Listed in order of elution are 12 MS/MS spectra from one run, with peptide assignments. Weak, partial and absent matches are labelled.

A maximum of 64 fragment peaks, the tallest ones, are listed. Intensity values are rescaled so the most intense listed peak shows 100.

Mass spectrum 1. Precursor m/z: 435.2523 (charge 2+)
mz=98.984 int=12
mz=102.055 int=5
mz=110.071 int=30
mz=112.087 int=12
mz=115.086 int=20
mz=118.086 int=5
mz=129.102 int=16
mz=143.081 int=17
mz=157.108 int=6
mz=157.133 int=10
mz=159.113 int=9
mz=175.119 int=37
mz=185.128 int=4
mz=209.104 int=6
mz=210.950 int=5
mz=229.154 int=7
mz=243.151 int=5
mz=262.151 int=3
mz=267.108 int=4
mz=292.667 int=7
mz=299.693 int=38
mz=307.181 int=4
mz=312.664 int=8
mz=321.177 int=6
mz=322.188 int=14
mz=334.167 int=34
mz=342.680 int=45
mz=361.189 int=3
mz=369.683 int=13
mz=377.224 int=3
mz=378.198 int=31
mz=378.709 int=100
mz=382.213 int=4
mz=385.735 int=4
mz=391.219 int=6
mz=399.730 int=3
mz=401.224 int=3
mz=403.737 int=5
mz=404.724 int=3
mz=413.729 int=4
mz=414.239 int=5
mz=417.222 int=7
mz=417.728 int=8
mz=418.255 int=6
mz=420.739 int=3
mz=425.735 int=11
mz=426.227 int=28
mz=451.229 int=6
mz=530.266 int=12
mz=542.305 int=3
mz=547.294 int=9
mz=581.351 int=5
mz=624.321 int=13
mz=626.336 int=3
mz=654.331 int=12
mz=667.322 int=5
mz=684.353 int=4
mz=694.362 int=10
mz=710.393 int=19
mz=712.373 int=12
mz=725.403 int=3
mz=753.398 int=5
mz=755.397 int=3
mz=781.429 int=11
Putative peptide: no reliable match

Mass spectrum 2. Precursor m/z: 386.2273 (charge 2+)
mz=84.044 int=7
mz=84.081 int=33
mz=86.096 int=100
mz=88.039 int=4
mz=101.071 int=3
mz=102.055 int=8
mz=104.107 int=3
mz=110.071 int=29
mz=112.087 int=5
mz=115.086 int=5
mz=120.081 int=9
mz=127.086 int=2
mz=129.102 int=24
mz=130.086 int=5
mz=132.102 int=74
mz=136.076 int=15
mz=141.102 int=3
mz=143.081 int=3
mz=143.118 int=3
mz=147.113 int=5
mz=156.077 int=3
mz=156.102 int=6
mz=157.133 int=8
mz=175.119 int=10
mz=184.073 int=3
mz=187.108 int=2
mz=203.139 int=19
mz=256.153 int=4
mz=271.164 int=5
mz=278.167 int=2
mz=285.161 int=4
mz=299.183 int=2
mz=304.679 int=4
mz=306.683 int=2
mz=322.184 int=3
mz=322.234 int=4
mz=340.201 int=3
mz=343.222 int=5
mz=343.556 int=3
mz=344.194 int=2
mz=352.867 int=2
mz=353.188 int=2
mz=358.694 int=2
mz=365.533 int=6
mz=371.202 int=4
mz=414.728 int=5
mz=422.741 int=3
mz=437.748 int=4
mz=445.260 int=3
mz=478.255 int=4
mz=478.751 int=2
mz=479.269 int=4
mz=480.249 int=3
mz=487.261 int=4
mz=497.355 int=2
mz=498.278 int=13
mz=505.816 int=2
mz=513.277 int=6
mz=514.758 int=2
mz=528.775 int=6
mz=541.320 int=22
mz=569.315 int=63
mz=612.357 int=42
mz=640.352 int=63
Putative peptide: AARAAGAAI
Match probability: 80%
Runners-up: something else, probability 20%
Annotated peaks: 132.102: y1, 203.139: y2, 143.081: b2, 299.183: b3, 498.278: b6, 569.315: b7, 285.161: b7(2+), 640.352: b8, 115.086: a2, 541.320: a7, 612.357: a8, 86.096: Imm-L/I, 112.087: Imm-R-17

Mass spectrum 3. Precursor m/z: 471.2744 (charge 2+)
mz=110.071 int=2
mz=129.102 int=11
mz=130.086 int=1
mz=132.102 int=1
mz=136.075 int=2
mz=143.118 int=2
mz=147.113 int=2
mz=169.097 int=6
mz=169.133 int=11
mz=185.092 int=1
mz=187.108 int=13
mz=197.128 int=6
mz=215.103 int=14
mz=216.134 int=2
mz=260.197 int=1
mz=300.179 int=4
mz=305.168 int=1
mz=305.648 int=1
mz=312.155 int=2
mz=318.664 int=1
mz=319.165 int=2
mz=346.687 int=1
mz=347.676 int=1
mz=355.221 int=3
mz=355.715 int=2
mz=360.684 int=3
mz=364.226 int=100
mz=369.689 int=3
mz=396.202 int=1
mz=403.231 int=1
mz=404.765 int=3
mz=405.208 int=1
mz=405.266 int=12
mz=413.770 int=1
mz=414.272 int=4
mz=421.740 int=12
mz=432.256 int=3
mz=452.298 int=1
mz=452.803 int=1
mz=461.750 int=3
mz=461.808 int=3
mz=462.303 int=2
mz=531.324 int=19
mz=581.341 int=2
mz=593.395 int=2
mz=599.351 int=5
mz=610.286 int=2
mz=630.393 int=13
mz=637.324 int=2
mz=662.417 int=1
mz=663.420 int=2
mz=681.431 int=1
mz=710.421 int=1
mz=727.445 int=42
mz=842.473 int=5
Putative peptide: VDPVVREK
Match probability: 95%
Error: +0.1 ppm; Explained intensity: 75%; Protein match: Histone deacetylase 9 (HDAC9, Q9UKV0); Residues: 37-44
Annotated peaks: 147.113: y1, 432.256: y3, 531.324: y4, 630.393: y5, 727.445: y6, 364.226: y6(2+), 842.473: y7, 421.740: y7(2+), 215.103: b2, 312.155: b3, 129.102: y1-18, 130.086: y1-17, 710.421: y6-17, 355.221: y6-18(2+), 355.715: y6-17(2+), 187.108: a2, 169.133: int(PV-28), 197.128: int(PV), 452.298: int(PVVR), 581.341: int(PVVRE)

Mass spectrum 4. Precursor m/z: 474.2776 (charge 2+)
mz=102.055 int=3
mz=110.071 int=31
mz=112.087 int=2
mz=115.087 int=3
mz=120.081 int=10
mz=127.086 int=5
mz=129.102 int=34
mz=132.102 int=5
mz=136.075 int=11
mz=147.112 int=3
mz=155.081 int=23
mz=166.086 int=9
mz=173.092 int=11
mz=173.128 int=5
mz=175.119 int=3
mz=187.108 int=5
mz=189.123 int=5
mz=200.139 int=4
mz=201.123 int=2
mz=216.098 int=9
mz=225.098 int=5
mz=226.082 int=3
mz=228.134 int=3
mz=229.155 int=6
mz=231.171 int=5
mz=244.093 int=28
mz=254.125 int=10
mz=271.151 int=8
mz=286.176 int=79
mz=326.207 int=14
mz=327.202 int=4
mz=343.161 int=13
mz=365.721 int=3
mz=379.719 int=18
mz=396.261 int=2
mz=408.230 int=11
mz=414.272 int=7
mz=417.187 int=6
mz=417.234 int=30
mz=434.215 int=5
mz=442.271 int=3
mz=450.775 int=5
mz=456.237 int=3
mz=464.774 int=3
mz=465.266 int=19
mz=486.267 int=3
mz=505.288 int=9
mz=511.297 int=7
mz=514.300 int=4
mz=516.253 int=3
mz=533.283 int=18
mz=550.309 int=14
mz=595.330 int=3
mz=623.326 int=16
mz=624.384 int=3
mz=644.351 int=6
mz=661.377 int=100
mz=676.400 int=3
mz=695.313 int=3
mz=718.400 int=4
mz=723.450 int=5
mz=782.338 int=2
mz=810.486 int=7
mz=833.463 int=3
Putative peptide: unassigned

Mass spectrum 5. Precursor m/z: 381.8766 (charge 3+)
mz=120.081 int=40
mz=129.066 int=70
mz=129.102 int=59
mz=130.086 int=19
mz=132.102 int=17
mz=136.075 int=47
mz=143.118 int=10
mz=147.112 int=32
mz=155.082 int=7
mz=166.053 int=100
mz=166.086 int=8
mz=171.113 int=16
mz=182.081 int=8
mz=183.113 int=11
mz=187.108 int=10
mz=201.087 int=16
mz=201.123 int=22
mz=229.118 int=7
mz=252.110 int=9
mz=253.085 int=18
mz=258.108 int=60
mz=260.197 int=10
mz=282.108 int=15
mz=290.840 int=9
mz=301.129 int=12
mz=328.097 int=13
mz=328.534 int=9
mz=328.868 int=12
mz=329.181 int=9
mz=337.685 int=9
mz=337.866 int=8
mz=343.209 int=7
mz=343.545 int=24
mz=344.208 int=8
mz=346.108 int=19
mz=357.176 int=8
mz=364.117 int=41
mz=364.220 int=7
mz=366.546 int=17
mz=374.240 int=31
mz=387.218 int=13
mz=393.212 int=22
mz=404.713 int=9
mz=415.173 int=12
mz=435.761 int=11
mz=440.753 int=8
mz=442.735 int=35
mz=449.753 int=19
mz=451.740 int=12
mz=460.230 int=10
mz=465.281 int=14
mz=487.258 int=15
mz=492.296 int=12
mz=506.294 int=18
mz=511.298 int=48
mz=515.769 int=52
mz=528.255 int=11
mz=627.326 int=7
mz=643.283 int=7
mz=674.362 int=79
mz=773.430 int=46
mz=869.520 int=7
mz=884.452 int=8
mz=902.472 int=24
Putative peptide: IGAEVYHNLK
Match probability: 99%
Error: -0.4 ppm; Explained intensity: 48%; Protein match: Alpha-enolase (ENO1, P06733); Residues: 184-193
Annotated peaks: 147.112: y1, 260.197: y2, 374.240: y3, 511.298: y4, 674.362: y5, 337.685: y5(2+), 773.430: y6, 387.218: y6(2+), 902.472: y7, 451.740: y7(2+), 487.258: y8(2+), 515.769: y9(2+), 171.113: b2, 129.102: y1-18, 130.086: y1-17, 442.735: y7-18(2+), 143.118: a2, 258.108: int(GAE), 357.176: int(GAEV), 415.173: int(YHN), 528.255: int(YHNL), 136.075: Imm-Y

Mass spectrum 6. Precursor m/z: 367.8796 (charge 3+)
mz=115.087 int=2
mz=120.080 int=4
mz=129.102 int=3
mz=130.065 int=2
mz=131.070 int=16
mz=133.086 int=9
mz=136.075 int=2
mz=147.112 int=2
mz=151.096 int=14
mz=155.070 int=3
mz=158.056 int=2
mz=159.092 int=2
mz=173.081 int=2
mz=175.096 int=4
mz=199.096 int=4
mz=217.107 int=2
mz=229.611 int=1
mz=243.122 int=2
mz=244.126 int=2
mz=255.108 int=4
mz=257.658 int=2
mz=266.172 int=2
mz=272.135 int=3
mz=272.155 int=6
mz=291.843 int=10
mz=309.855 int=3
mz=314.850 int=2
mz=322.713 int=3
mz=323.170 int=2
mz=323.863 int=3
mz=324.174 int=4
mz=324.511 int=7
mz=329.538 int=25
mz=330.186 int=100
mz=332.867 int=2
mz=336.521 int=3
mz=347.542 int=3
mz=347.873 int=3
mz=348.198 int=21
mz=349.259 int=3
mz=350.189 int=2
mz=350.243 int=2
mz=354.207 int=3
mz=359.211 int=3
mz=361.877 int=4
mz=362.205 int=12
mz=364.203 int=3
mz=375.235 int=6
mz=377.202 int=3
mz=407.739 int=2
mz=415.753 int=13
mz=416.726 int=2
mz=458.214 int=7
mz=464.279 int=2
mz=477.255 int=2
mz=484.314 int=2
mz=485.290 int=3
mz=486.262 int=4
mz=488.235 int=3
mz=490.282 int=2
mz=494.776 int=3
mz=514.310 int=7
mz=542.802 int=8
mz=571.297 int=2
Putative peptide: DRWIRSRL
Match probability: 80%
Runners-up: something else, probability 20%
Annotated peaks: 375.235: y3, 266.172: y4(2+), 322.713: y5(2+), 415.753: y6(2+), 329.538: y7(3+), 272.135: b2, 458.214: b3, 229.611: b3(2+), 571.297: b4, 364.203: b5(2+), 514.310: y4-17, 257.658: y4-17(2+), 485.290: y7-17(2+), 255.108: b2-17, 477.255: b7-17(2+), 361.877: precursor-18(3+), 362.205: precursor-17(3+), 159.092: Imm-W

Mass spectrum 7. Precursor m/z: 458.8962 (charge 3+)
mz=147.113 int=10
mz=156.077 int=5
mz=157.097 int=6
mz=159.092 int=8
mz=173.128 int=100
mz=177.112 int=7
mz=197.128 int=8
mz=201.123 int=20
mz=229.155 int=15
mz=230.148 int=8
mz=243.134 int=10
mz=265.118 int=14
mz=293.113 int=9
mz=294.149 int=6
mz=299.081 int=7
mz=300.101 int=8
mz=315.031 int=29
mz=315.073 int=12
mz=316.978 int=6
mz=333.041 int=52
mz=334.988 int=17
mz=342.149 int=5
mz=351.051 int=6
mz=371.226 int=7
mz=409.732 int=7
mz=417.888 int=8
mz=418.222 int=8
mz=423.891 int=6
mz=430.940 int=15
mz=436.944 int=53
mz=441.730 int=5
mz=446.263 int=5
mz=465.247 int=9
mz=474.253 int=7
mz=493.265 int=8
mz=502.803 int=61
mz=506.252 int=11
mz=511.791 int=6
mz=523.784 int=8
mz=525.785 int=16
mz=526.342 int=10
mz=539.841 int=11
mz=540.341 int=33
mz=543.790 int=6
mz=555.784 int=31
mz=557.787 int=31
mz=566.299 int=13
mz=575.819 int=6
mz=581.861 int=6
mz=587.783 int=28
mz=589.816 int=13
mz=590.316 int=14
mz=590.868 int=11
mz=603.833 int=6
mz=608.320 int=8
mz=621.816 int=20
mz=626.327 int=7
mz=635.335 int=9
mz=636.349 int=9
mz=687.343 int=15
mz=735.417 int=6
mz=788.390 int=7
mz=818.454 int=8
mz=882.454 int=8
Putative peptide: unassigned

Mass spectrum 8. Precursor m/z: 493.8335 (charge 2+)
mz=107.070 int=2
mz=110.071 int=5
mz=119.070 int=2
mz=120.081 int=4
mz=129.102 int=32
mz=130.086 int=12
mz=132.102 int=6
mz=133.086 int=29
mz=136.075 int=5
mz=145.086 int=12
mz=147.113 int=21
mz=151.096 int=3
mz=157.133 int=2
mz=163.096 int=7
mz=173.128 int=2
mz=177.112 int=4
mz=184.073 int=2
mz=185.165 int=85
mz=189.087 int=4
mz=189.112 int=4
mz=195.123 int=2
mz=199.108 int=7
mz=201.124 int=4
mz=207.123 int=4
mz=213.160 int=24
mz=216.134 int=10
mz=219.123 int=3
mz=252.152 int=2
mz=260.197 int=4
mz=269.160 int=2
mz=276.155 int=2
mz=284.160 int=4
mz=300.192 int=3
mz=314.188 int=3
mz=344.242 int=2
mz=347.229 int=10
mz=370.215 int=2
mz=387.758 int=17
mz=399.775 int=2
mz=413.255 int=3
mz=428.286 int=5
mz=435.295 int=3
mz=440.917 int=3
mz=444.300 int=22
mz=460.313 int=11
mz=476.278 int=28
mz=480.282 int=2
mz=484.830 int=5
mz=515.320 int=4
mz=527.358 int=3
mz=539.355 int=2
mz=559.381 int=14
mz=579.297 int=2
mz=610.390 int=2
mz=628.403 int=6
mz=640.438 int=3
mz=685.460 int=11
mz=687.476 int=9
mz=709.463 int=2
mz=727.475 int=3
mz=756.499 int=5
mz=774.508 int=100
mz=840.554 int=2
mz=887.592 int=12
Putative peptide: VLKVLSSLK
Match probability: 65%
Runners-up: VLSSVKIKL, probability 15%; VLKVSLSLK, probability 10%
Annotated peaks under the best match: 147.113: y1, 260.197: y2, 347.229: y3, 774.508: y7, 387.758: y7(2+), 887.592: y8, 444.300: y8(2+), 213.160: b2, 640.438: b6, 727.475: b7, 840.554: b8, 129.102: y1-18, 130.086: y1-17, 628.403: y6-18, 756.499: y7-18, 435.295: y8-18(2+), 709.463: b7-18, 185.165: a2, 484.830: precursor-18(2+), 173.128: int(LS-28), 201.124: int(LS), 300.192: int(VLS), 428.286: int(KVLS)

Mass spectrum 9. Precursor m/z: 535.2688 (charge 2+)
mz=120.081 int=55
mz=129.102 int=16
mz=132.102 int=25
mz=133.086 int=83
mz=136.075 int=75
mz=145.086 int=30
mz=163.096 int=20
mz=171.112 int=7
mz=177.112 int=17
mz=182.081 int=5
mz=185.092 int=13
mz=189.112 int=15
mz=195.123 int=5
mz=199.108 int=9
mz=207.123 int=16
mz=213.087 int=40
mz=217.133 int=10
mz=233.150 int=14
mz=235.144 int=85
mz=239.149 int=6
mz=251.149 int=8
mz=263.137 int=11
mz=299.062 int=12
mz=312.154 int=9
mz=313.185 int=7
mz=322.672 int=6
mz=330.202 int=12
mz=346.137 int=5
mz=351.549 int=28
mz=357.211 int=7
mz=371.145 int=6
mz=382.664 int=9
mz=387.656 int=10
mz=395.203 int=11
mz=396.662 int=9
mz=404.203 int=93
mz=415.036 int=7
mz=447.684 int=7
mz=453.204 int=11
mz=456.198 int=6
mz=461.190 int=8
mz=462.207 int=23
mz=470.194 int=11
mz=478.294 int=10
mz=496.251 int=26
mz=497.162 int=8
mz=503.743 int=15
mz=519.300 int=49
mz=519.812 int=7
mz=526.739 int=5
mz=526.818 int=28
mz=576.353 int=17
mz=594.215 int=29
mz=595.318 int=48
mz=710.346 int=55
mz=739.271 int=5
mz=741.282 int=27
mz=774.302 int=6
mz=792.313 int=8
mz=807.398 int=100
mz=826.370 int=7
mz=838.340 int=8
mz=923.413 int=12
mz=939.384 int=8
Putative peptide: YVPDVTGRY
Match probability: 98%
Error: -0.9 ppm; Explained intensity: 39%; Protein match: Filamin-A (FLNA, P21333); Residues: 1608-1616
Annotated peaks: 182.081: y1, 395.203: y3, 496.251: y4, 595.318: y5, 710.346: y6, 807.398: y7, 404.203: y7(2+), 263.137: b2, 235.144: a2, 312.154: int(VPD), 136.075: Imm-Y

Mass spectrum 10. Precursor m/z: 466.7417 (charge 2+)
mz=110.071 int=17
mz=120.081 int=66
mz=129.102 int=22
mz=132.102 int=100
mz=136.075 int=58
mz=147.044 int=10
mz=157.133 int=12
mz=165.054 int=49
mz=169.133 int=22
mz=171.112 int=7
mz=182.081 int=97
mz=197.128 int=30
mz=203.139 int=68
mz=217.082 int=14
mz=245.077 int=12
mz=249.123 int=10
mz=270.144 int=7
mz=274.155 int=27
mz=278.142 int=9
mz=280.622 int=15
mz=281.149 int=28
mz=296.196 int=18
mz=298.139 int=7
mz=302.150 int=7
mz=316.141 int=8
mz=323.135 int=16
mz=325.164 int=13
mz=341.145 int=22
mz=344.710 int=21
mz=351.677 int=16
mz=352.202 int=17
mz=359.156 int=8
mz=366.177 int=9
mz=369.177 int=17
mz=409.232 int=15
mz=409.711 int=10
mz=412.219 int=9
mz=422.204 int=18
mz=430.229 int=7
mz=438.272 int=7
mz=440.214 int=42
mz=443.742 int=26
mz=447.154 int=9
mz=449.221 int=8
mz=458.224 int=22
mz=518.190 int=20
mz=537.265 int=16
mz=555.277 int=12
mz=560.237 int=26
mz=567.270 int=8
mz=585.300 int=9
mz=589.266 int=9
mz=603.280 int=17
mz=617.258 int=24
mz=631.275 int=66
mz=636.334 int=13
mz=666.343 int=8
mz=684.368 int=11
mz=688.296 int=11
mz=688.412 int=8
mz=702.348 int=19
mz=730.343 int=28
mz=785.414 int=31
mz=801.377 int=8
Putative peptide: LPSDM[Oxidation]AVAL
Match probability: 75%
Runners-up: something else, probability 25%
Annotated peaks: 132.102: y1, 203.139: y2, 560.237: b5, 631.275: b6, 730.343: b7, 801.377: b8, 666.343: b7-64, 603.280: a6, 702.348: a7, 458.224: precursor-17(2+), 447.154: int(PSDM[Oxidation]), 518.190: int(PSDM[Oxidation]A), 617.258: int(PSDM[Oxidation]AV)

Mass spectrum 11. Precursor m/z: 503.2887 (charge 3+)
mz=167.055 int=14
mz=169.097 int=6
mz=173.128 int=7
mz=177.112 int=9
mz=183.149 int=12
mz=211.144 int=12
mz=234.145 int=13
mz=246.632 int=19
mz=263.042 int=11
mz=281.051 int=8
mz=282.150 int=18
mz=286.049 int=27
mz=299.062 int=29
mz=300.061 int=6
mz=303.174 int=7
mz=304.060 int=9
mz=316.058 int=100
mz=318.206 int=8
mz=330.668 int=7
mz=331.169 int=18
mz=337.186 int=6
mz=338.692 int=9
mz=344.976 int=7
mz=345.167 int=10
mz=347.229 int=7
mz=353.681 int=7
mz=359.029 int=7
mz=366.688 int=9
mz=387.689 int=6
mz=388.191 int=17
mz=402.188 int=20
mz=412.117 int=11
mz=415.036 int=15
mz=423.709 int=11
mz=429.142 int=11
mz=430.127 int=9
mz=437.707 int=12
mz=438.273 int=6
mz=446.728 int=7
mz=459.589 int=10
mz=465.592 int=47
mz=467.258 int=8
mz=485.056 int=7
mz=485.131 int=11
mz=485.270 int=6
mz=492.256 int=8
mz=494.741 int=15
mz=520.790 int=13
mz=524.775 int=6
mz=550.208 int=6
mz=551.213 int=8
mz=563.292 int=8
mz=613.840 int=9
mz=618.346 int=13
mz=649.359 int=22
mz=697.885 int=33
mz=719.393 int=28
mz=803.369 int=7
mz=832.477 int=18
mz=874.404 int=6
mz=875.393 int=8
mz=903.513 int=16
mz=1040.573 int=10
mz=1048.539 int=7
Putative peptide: LPASVHALTGVDLSK
Match probability: 90%
Error: +2.4 ppm; Explained intensity: 33%
Annotated peaks: 234.145: y2, 347.229: y3, 618.346: y6, 719.393: y7, 832.477: y8, 903.513: y9, 1040.573: y10, 520.790: y10(2+), 613.840: y12(2+), 649.359: y13(2+), 697.885: y14(2+), 465.592: y14(3+), 211.144: b2, 303.174: b6(2+), 338.692: b7(2+), 183.149: a2, 492.256: int(PASVH), 563.292: int(PASVHA)

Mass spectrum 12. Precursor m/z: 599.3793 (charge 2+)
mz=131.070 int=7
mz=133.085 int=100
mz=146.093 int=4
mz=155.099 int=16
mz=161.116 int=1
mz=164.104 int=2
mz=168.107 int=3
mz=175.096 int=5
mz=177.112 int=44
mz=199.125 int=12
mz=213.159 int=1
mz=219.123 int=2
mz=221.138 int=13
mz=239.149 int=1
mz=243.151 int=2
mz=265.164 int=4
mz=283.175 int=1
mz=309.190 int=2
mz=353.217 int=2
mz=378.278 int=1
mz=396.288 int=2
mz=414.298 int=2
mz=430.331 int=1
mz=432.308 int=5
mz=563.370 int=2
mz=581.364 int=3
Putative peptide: no confident match

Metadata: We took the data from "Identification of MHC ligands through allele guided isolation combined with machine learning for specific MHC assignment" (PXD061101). Source organism: Homo sapiens. Conditions of this sample: strain: LP-1; material: cell line MHC class I immunopeptides; extract: 50% acetonitrile C18 elution. Protease digestion: not performed. The spectra come from Q Exactive, and fragmentation was by HCD.